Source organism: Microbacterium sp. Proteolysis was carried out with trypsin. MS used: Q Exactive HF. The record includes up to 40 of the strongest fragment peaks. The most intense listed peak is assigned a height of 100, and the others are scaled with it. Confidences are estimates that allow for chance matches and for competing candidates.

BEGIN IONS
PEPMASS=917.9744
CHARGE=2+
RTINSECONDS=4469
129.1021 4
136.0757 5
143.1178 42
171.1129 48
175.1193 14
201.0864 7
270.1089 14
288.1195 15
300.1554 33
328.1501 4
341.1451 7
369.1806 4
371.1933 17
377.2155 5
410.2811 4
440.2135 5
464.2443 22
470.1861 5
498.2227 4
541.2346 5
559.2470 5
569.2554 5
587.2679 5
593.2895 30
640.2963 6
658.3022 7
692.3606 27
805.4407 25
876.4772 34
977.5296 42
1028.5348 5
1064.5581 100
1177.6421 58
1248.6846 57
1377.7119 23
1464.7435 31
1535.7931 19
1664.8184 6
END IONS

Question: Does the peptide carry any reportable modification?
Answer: Modifications to report: none.

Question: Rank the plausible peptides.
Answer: AVEASEALSTALVESTTR (99%)

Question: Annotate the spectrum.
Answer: 175.1193 y1, 377.2155 y3, 464.2443 y4, 593.2895 y5, 692.3606 y6, 805.4407 y7, 876.4772 y8, 977.5296 y9, 1064.5581 y10, 1177.6421 y11, 1248.6846 y12, 1377.7119 y13, 1464.7435 y14, 1535.7931 y15, 1664.8184 y16, 171.1129 b2, 300.1554 b3, 371.1933 b4, 587.2679 b6, 658.3022 b7, 440.2135 b5-H2O, 569.2554 b6-H2O, 640.2963 b7-H2O, 143.1178 a2, 201.0864 internal EA, 270.1089 internal EAS-H2O, 288.1195 internal EAS

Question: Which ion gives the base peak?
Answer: The m/z 1064.5581 peak is y10, meaning the last 10 residues (STALVESTTR), charge 1+.